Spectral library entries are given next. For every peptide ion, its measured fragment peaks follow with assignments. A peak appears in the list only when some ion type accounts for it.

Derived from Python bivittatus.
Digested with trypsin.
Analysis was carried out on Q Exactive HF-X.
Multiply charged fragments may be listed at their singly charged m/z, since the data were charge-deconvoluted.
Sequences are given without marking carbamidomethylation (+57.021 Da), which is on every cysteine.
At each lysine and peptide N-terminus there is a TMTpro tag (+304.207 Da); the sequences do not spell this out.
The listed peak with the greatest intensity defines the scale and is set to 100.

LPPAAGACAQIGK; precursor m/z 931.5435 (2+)
```
[195.1128 1] = int PP
[240.1340 1] = int PAA
[266.1498 4] = int PPA
[305.2142 22] = cleaved tag
[337.1868 5] = int PPAA
[360.1335 2] = int CAQ
[368.1930 1] = int PAAGA
[390.3034 34] = a1
[394.2082 2] = int PPAAG
[418.2984 81] = b1
[451.3198 8] = y1
[465.2455 4] = int PPAAGA
[508.3415 23] = y2
[515.3514 3] = b2
[621.4255 11] = y3
[683.4412 2] = b4
[732.4571 2] = y4-NH3
[749.4841 6] = y4
[754.4783 2] = b5
[811.5001 2] = b6
[820.5217 6] = y5
[882.5370 2] = b7
[980.5520 7] = y6
[1051.5903 3] = y7
[1108.6101 8] = y8
[1179.6477 6] = y9
[1241.6639 3] = b10
[1250.6863 5] = y10
[1347.7372 13] = y11
[1354.7458 2] = b11
[1427.7676 3] = y12-NH3
[1444.7897 100] = y12
[1862.0797 10] = parent
```
How sure: 99%

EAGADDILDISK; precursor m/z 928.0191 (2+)
```
[305.2146 59] = cleaved tag
[434.2572 53] = b1
[451.3203 100] = y1
[505.2943 21] = b2
[538.3525 95] = y2
[633.3532 13] = b4
[651.4364 63] = y3
[748.3793 32] = b5
[766.4638 32] = y4
[863.4070 74] = b6
[976.4933 16] = b7
[977.4939 18] = b7 iso1
[1089.5725 20] = b8
[1107.6581 20] = y7
[1204.6019 79] = b9
[1421.7816 13] = y11
```
How sure: 99%

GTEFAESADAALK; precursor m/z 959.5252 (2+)
```
[274.1032 1] = int SAD
[305.2141 10] = cleaved tag
[334.2394 1] = a1
[362.2355 8] = b1
[435.2885 2] = a2
[451.3198 38] = y1
[463.2834 6] = b2
[564.3323 3] = a3
[564.4040 19] = y2
[592.3260 16] = b3
[635.4410 13] = y3
[706.4781 24] = y4
[711.3998 4] = a4
[739.3943 15] = b4
[782.4373 2] = a5
[810.4316 14] = b5
[821.5049 8] = y5
[892.5418 6] = y6
[911.4794 2] = a6
[939.4741 17] = b6
[979.5738 11] = y7
[1008.4950 3] = b7-H2O
[1026.5059 8] = b7
[1069.5483 1] = a8
[1079.5320 4] = b8-H2O
[1090.6031 1] = y8-H2O
[1097.5436 5] = b8
[1108.6156 5] = y8
[1179.6523 6] = y9
[1194.5626 1] = b9-H2O
[1212.5693 23] = b9
[1283.6064 12] = b10
[1326.7283 4] = y10
[1336.6288 1] = b11-H2O
[1354.6436 15] = b11
[1455.7701 1] = y11
[1467.7271 9] = b12
[1556.8141 1] = y12
[1918.0392 100] = parent
```
How sure: 99%

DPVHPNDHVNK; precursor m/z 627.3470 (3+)
```
[110.0716 57] = immonium H
[209.1396 5] = int VH-CO
[212.1029 4] = int PN
[225.0981 4] = int DH-CO
[237.1345 6] = int VH
[253.0932 5] = int DH
[305.2144 13] = cleaved tag
[327.1299 14] = int PND
[334.1874 11] = int PVH
[420.2413 100] = b1
[451.3199 20] = y1
[464.1898 22] = int HPND
[517.2941 10] = b2
[548.3354 5] = y2-NH3
[563.2577 11] = int PNDHV
[565.3630 72] = y2
[588.3679 21] = a3
[616.3627 63] = b3
[660.3107 6] = int PVHPND
[664.4315 34] = y3
[677.3016 5] = int PNDHVN
[725.4265 26] = a4
[753.4216 62] = b4
[801.4902 37] = y4
[916.5176 6] = y5
[1030.5581 9] = y6
[1079.5436 32] = b7
[1109.5988 6] = y7-H2O
[1127.6132 79] = y7
[1188.6075 20] = a8
[1216.6021 28] = b8
[1246.6577 9] = y8-H2O
[1429.7142 5] = b10
```
How sure: 99%

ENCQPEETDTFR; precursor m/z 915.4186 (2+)
```
[120.0810 1] = immonium F
[158.0925 1] = y1-NH3
[175.1190 9] = y1
[305.1605 2] = y2-NH3
[305.2144 3] = cleaved tag
[322.1871 2] = y2
[356.1449 1] = int PEE
[406.2088 1] = y3-NH3
[406.2623 1] = a1
[423.2350 22] = y3
[434.2570 8] = b1
[538.2615 2] = y4
[548.3004 3] = b2
[572.2198 2] = int PEETD
[639.3099 6] = y5
[680.3348 2] = a3
[708.3305 4] = b3
[768.3530 6] = y6
[808.3940 4] = a4
[836.3893 15] = b4
[906.4126 2] = parent-H2O(2+)
[977.4231 1] = y8-NH3
[994.4469 15] = y8
[1062.4827 3] = b6
[1105.4786 2] = y9-NH3
[1122.5059 2] = y9
[1191.5282 4] = b7
[1282.5364 4] = y10
[1379.5521 2] = y11-NH3
[1396.5797 10] = y11
[1407.6029 6] = b9
[1829.8275 100] = parent
```
How sure: 99%

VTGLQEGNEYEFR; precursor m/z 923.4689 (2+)
```
[112.0873 1] = immonium R-NH3
[120.0810 1] = immonium F
[136.0757 2] = immonium Y
[158.0924 2] = y1-NH3
[175.1189 8] = y1
[293.1130 1] = int EY
[305.1607 3] = y2-NH3
[305.2143 6] = cleaved tag
[322.1873 15] = y2
[376.2878 10] = a1
[404.2827 21] = b1
[451.2300 1] = y3
[505.3304 5] = b2
[562.3519 5] = b3
[614.2932 9] = y4
[647.4410 3] = a4
[675.4357 6] = b4
[743.3363 2] = y5
[803.4942 6] = b5
[840.3506 2] = y6-NH3
[857.3786 1] = y6
[914.4009 14] = y7
[914.4642 2] = parent-H2O(2+)
[932.5367 5] = b6
[989.5582 1] = b7
[1043.4419 4] = y8
[1103.5999 2] = b8
[1154.4749 1] = y9-NH3
[1171.5013 5] = y9
[1232.6438 7] = b9
[1284.5859 3] = y10
[1341.6074 9] = y11
[1395.7123 1] = b10
[1425.6285 1] = y12-NH3
[1442.6549 24] = y12
[1524.7500 3] = b11
[1845.9283 100] = parent
```
How sure: 99%